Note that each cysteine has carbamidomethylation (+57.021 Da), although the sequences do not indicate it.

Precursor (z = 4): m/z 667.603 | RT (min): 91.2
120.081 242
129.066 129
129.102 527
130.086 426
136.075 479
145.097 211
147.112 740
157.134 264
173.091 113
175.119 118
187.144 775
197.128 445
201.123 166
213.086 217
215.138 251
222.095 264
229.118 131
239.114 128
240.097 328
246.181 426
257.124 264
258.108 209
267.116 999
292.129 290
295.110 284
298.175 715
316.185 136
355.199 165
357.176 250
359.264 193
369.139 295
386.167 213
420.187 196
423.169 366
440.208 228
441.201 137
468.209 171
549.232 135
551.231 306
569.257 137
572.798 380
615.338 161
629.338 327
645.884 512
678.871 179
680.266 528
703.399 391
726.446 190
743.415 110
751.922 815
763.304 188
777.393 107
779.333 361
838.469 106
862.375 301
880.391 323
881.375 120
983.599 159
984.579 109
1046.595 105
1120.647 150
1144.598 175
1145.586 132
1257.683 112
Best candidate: MYQQEVTITAPN[+0.9840]GLHTRPAAQLVK 0.90
PTMs: deamidation on N12 | Molecular formula: C117H191N33O36S | Calculated mass: 2666.3850 Da | Intensity explained: 76% | Source protein: Phosphocarrier protein HPr (hpr, B4EZR6) | Residues: 1-24 | Species: Proteus mirabilis | Observed mass: 2666.383 Da | Residues whose order the peaks leave open: M1-Y2, I8-A10, G13-L14, T16-R17, P18-Q21
Labelled peaks: y1-H2O = 129.102, y1-NH3 = 130.086, Y immonium = 136.075, internal-TA-CO = 145.097, y1 = 147.112, internal-TA = 173.091, internal-TI-CO = 187.144, internal-TI-H2O = 197.128, internal-VT = 201.123, internal-PN[+0.9840] = 213.086, internal-TI = 215.138, internal-EV = 229.118, internal-HT = 239.114, internal-QE-H2O = 240.097, y2 = 246.181, internal-QQ = 257.124, internal-QE = 258.108, a2 = 267.116, internal-YQ = 292.129, b2 = 295.110, internal-TIT-H2O = 298.175, internal-TIT = 316.185, internal-QEV = 357.176, y3 = 359.264, internal-QQE = 386.167, internal-YQQ = 420.187, b3 = 423.169, internal-YQQE = 549.232, b4 = 551.231, y12(2+) = 645.884, b5 = 680.266, y13(2+) = 703.399, y7 = 726.446, y14-NH3(2+) = 743.415, y14(2+) = 751.922, b6 = 779.333, b7-H2O = 862.375, b7 = 880.391, y9 = 983.599, y10 = 1120.647

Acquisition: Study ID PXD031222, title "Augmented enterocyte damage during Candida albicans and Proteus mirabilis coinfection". Organisms in this study: Candida albicans and Proteus mirabilis HI4320. The digesting enzyme was trypsin. Mass spectrometer used: Q Exactive HF.